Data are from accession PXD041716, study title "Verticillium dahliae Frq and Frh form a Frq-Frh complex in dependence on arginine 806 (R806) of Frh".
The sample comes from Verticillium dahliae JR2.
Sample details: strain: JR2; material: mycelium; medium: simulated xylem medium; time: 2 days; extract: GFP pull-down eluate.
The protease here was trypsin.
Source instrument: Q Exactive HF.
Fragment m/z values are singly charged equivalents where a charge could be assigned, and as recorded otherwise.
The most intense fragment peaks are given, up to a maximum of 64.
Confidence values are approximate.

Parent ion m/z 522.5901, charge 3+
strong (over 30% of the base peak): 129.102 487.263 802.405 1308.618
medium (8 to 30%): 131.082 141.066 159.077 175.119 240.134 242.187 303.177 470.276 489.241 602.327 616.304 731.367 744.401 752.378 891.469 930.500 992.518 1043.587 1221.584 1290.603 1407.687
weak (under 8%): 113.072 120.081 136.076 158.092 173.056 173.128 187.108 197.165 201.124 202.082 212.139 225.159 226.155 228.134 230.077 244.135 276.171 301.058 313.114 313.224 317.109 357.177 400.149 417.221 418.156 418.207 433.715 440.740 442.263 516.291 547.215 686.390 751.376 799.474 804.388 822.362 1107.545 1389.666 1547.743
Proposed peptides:
1) GTVSNDTFKEPSQR	0.99
Bond coverage: 11 of 13; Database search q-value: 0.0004; Protein match: 60S ribosomal protein L27 (BJF96_g5048, A0A2J8EWI2); Taxon: Verticillium dahliae; Observed mass: 1564.748 Da; Order not fixed by the main ion series: G1-T2, P11-S12
Matched peaks:
  1308.618 y11
  487.263 y4
  1407.687 y12
  616.304 y5
  303.177 y2
  744.401 y6
  131.082 a2
  159.077 b2
  891.469 y7
  1221.584 y10
  1290.603 y11-H2O
  992.518 y8
  240.134 b3-H2O
  175.119 y1
  141.066 b2-H2O
  173.128 int(TV-CO)
  1107.545 y9
  1389.666 y12-H2O
  317.109 int(SND)
  201.124 int(TV)
  202.082 int(SN)
  418.156 int(SNDT)
  120.081 F immonium
  822.362 b8
  187.108 int(VS)
  230.077 int(ND)
  244.135 y4^2+
  158.092 y1-NH3
  276.171 int(FK)